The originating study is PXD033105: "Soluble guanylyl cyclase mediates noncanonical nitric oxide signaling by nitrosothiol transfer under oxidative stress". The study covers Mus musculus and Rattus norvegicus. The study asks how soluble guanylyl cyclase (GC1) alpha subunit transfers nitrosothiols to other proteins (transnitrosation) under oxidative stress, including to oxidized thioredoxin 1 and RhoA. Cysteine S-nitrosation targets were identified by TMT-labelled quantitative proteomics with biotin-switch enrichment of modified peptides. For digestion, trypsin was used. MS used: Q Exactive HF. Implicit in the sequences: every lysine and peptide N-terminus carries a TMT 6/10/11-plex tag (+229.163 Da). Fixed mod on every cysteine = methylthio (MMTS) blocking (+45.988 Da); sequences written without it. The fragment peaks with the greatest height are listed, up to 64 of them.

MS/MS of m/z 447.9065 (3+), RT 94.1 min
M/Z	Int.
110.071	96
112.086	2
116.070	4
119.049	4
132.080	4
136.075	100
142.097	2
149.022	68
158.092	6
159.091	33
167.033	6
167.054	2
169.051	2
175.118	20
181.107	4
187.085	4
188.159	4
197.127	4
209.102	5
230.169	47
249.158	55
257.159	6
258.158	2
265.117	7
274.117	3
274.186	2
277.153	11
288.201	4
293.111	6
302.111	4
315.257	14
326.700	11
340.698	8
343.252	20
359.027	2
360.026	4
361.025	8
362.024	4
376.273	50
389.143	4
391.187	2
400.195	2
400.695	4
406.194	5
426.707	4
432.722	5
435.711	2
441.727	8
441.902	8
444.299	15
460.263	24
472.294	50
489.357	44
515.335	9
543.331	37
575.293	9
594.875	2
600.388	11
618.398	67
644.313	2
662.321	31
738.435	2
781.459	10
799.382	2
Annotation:
y1 175.118
y2 274.186
y3 460.263
y4 575.293
y5 662.321
y6 799.382
y6++ 400.195
y7++ 435.711
b1 343.252
b2 472.294
b3 543.331
b4++ 340.698
b6++ 441.727
y1-NH3 158.092
y2-NH3 257.159
y5-H2O 644.313
y6-H2O++ 391.187
y7-H2O++ 426.707
b6-H2O++ 432.722
a1 315.257
a2 444.299
a3 515.335
parent-H2O+++ 441.902
internal AH-CO 181.107
internal AH 209.102
internal DW-CO 274.117
internal DW 302.111
internal SDW 389.143
Imm-H 110.071
Imm-R-NH3 112.086
Imm-W 159.091
tag ion 230.169
Proposed sequence: LEAHSDWVR (0.99)
Modifications: only the fixed ones
Molecular formula: C57[13C]4H93N16[15N]O17
Calculated mass: 1340.7040 Da
Mass error: -4.7 ppm
Bond coverage: 8 of 8
Stretches of unproven order: none